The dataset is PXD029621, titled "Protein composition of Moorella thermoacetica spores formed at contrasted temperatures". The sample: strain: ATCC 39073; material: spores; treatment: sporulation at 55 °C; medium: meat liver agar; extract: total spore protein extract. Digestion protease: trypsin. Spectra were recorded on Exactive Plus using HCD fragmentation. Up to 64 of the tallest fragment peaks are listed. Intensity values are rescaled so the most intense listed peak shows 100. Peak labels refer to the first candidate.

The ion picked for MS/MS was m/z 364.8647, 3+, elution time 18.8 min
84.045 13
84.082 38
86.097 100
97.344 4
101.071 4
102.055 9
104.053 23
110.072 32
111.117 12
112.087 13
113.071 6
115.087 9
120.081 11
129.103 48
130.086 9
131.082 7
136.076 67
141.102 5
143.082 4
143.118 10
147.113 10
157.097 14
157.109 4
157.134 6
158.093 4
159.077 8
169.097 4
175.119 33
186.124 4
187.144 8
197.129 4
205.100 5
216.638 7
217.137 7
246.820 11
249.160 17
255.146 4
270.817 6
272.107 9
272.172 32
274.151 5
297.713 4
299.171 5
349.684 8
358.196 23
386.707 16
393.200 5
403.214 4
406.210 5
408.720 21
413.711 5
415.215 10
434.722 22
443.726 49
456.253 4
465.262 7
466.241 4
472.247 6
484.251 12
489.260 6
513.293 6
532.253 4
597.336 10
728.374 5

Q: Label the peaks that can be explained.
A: 175.12 -> y(1) +R, 216.64 -> y(3)^2+ +RT, 274.15 -> y(4)^2+ +D, 358.20 -> y(6)^2+ +PA, 408.72 -> y(7)^2+ +T, 465.26 -> y(8)^2+ +L, 157.11 -> y(1)-H2O, 158.09 -> y(1)-NH3, 349.68 -> y(6)-NH3^2+, 456.25 -> y(8)-H2O^2+, 249.16 -> a(2), 86.10 -> imm. L/I, 112.09 -> imm. R-NH3, 136.08 -> imm. Y

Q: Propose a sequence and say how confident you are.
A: YLTPADRTR
Confidence in the match: 99%

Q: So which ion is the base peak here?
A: At m/z 86.097 the ion is imm. L/I, which denotes the immonium ion of leucine or isoleucine.

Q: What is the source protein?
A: Glutamate--tRNA ligase (gltX, Q2RJE3), residues 136 to 144 (not unique: other genes encoding it, 1).

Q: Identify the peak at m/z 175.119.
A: m/z 175.119 is identified as y(1), representing the last residue (R), charge 1+.

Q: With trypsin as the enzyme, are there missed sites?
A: After R7; 1 in total.